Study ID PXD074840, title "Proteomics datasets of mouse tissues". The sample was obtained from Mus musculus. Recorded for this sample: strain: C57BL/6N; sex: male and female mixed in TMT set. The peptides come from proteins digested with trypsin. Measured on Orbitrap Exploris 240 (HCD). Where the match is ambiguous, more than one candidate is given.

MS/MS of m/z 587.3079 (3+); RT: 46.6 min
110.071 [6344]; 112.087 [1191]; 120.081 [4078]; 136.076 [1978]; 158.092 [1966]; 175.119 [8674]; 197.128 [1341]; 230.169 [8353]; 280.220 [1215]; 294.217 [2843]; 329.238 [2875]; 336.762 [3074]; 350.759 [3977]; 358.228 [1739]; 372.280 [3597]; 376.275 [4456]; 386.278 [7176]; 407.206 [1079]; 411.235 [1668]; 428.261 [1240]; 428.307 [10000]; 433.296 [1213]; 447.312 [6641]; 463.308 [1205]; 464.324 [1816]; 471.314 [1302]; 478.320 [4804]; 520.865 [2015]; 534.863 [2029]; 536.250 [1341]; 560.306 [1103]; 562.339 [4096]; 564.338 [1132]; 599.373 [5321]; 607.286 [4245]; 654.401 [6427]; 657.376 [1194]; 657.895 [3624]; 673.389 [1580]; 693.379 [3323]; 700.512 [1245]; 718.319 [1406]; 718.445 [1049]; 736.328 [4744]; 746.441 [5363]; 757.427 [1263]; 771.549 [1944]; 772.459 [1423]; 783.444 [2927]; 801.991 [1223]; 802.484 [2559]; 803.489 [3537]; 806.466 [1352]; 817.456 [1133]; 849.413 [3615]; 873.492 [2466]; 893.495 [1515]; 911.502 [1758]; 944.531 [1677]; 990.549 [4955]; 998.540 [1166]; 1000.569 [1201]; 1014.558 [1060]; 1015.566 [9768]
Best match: (+229.16)-VVPEEQLEAETMR, 0.99
Formula: C72[13C]4H127N18[15N]O26S
Monoisotopic mass: 1758.9025 Da
Precursor mass error: -0.4 ppm
Intensity explained: 32%
Bonds covered: 10 of 12
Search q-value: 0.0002
From protein: Enoyl-CoA hydratase domain-containing protein 3, mitochondrial (Echdc3, Q9D7J9)
Species: Mus musculus
Assigned peaks:
110.071 [6344] unknown; 112.087 [1191] immonium R-NH3; 120.081 [4078] unknown; 136.076 [1978] unknown; 158.092 [1966] y1-NH3; 175.119 [8674] y1; 197.128 [1341] unknown; 230.169 [8353] cleaved tag; 280.220 [1215] unknown; 294.217 [2843] unknown; 329.238 [2875] b1; 336.762 [3074] unknown; 350.759 [3977] unknown; 358.228 [1739] unknown; 372.280 [3597] unknown; 376.275 [4456] unknown; 386.278 [7176] unknown; 407.206 [1079] y3; 411.235 [1668] unknown; 428.261 [1240] unknown; 428.307 [10000] b2; 433.296 [1213] unknown; 447.312 [6641] unknown; 463.308 [1205] unknown; 464.324 [1816] unknown; 471.314 [1302] unknown; 478.320 [4804] unknown; 520.865 [2015] unknown; 534.863 [2029] unknown; 536.250 [1341] y4; 560.306 [1103] unknown; 562.339 [4096] unknown; 564.338 [1132] unknown; 599.373 [5321] unknown; 607.286 [4245] y5; 654.401 [6427] b4; 657.376 [1194] unknown; 657.895 [3624] unknown; 673.389 [1580] unknown; 693.379 [3323] unknown; 700.512 [1245] unknown; 718.319 [1406] y6-H2O; 718.445 [1049] unknown; 736.328 [4744] y6; 746.441 [5363] unknown; 757.427 [1263] unknown; 771.549 [1944] unknown; 772.459 [1423] unknown; 783.444 [2927] b5; 801.991 [1223] unknown; 802.484 [2559] unknown; 803.489 [3537] unknown; 806.466 [1352] unknown; 817.456 [1133] unknown; 849.413 [3615] y7; 873.492 [2466] unknown; 893.495 [1515] b6-H2O; 911.502 [1758] b6; 944.531 [1677] unknown; 990.549 [4955] unknown; 998.540 [1166] unknown; 1000.569 [1201] unknown; 1014.558 [1060] unknown; 1015.566 [9768] unknown
Probably mixed in: (+229.16)-K(+229.16)LAPSLMDAK(+229.16) (3+), giving y1 376.275, y2 447.312, y3 562.339, y4 693.379, b2 700.512, b3 771.549, y5 806.466, y7 990.549